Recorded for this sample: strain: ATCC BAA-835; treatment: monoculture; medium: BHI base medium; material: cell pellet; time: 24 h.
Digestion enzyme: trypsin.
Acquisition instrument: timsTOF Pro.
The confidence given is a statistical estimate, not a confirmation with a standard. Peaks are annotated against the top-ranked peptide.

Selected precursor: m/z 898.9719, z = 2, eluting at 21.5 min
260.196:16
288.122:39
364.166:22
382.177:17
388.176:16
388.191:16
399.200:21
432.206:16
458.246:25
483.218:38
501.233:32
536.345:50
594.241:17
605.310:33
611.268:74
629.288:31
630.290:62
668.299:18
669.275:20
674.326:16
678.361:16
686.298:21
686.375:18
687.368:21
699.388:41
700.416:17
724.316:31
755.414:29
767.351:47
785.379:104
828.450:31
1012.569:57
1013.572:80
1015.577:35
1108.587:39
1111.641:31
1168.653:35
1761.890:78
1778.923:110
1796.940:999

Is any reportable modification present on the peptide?
No modification to report.

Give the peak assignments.
260.196 = y_2 +LK | 536.345 = y_4 +YI | 828.450 = y_6 +EY | 1012.569 = y_8 +LA | 1111.641 = y_9 +V | 1168.653 = y_10 +G | 755.414 = y_13(2+) +VNQ | 288.122 = b_3 +EGT | 501.233 = b_5 +VN | 629.288 = b_6 +Q | 686.298 = b_7 +G | 785.379 = b_8 +V | 483.218 = b_5-H2O | 611.268 = b_6-H2O | 668.299 = b_7-H2O | 669.275 = b_7-NH3 | 1796.940 = precursor | 399.200 = internal VNQG

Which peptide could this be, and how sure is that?
EGTVNQGVLAEYYILK
Confidence: 99%
Also possible: -

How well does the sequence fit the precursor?
The calculated m/z equals 898.9751; accordingly, the error equals -3.5 ppm.

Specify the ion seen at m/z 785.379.
You are looking at b_8 at m/z 785.379, which corresponds to the first 8 residues (EGTVNQGV), charge 1+.

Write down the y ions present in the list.
y2, y4, y6, y8, y9, y10 and y13.

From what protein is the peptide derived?
Putative lipoprotein (Amuc_1432, B2UKY1), residues 126 to 141.